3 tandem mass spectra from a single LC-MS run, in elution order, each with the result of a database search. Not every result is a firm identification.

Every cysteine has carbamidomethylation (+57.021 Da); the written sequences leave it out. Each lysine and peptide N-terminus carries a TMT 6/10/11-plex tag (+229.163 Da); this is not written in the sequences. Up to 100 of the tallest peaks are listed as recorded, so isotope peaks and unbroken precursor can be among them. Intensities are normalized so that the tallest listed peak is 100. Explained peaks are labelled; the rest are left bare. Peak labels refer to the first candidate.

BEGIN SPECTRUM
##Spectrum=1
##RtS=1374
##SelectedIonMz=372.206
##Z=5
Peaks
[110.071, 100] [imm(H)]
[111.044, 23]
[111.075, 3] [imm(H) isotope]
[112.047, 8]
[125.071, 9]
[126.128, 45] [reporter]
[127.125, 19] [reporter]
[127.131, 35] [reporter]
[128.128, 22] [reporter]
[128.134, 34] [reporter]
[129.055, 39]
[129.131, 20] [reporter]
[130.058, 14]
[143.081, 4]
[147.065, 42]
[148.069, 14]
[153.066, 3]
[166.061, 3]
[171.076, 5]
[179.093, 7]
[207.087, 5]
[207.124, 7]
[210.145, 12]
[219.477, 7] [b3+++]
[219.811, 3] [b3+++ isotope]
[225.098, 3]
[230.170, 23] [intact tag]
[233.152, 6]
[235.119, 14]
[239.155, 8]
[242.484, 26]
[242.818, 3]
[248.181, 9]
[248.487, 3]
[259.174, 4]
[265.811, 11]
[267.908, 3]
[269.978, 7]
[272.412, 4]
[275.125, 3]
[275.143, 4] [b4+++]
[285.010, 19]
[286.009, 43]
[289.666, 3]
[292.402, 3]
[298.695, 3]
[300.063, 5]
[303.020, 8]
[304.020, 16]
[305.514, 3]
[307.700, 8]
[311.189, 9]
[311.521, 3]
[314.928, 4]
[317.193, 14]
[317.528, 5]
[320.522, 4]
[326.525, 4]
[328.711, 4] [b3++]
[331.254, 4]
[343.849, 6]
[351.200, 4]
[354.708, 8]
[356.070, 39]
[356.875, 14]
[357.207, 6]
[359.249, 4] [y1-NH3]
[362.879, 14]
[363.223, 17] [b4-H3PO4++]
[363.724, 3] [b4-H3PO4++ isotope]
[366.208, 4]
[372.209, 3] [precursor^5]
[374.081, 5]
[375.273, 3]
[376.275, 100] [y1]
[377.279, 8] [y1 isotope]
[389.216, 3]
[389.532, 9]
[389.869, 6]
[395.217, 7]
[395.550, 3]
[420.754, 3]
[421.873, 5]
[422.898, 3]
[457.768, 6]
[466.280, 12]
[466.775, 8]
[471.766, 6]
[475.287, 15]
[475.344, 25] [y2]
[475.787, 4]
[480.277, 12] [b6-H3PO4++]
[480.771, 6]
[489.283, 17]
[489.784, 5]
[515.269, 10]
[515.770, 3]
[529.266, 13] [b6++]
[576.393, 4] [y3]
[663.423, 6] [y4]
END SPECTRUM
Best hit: RNRS[Phospho]PHHSTVK [almost certain]

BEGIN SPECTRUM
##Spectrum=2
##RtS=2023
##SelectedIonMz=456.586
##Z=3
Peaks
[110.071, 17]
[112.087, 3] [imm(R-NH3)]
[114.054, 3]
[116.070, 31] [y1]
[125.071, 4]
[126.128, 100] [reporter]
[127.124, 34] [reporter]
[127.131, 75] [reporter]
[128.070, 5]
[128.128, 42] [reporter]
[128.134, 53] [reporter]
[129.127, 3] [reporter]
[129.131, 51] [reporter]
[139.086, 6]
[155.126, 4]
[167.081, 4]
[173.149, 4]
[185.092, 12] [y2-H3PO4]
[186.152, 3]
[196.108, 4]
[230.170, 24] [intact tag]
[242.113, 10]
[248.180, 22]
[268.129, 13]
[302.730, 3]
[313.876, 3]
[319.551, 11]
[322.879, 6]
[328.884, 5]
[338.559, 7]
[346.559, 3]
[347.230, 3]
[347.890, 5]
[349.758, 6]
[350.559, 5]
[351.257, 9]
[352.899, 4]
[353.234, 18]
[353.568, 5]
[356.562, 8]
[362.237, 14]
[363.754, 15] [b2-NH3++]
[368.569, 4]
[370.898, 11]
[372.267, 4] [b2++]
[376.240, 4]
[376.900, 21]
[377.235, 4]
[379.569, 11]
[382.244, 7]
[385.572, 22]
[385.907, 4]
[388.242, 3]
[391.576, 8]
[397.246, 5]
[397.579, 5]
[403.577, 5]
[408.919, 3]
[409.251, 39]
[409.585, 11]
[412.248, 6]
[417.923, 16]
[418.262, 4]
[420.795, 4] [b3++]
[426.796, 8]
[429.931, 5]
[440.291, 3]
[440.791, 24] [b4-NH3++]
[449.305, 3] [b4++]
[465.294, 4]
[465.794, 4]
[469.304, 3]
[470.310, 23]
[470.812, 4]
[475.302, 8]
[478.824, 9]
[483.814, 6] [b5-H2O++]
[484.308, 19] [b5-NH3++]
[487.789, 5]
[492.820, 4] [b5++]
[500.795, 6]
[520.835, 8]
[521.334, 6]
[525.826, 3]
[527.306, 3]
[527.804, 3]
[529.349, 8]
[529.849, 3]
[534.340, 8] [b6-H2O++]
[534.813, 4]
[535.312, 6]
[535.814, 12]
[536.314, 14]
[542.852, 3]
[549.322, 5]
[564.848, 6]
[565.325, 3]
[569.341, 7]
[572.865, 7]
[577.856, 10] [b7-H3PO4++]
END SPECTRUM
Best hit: KRPGSTS[Phospho]P [less likely]; or KRPGS[Phospho]TSP [less likely]; or KRPGST[Phospho]SP [less likely]
Same sequence; the site is what is uncertain.

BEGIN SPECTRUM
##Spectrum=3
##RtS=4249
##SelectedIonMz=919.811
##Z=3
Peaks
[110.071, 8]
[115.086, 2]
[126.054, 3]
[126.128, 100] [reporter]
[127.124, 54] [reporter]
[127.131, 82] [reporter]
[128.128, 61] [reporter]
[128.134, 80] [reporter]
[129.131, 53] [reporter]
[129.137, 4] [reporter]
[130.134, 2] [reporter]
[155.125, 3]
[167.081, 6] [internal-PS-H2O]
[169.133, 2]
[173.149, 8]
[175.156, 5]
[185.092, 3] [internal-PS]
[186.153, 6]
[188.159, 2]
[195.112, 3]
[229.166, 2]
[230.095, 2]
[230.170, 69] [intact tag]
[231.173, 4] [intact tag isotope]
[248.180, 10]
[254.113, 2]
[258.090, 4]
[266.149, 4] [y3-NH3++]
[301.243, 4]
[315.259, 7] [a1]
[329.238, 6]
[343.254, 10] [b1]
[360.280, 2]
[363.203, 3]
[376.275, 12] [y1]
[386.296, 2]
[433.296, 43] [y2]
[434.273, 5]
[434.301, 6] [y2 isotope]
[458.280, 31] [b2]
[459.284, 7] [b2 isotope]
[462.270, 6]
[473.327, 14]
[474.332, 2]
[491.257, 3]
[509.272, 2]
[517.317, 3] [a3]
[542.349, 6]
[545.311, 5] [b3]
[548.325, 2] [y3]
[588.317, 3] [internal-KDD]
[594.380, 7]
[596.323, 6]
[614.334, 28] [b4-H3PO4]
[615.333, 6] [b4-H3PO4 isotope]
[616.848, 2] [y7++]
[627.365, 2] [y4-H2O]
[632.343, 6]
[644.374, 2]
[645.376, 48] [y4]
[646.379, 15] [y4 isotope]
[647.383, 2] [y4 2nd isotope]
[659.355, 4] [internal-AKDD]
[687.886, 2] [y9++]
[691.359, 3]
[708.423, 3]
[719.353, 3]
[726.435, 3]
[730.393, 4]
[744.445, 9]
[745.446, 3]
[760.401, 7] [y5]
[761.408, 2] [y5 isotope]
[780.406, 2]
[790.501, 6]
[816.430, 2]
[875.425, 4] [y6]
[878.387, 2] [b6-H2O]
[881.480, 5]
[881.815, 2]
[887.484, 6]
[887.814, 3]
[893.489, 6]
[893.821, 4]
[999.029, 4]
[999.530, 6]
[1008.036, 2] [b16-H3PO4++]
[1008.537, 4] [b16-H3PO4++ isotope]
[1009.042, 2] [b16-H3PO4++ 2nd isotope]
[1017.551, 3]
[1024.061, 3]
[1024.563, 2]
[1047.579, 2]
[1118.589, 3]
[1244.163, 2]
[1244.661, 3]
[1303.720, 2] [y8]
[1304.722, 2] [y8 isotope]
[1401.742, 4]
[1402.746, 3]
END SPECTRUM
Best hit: LDSS[Phospho]PSVSSTLAAKDDPDGK [less likely]; or LDSSPSVS[Phospho]STLAAKDDPDGK [less likely]; or LDSSPSVSS[Phospho]TLAAKDDPDGK [less likely]; or LDSSPS[Phospho]VSSTLAAKDDPDGK [less likely]
Same sequence; the site is what is uncertain.

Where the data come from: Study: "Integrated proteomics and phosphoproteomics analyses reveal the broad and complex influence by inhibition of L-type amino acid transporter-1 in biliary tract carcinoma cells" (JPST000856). Sample origin: Homo sapiens. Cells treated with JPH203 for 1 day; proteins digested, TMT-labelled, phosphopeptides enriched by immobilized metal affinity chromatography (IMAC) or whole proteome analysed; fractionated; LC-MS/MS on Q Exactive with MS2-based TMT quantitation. Protease used: trypsin. Acquisition was done on Q Exactive.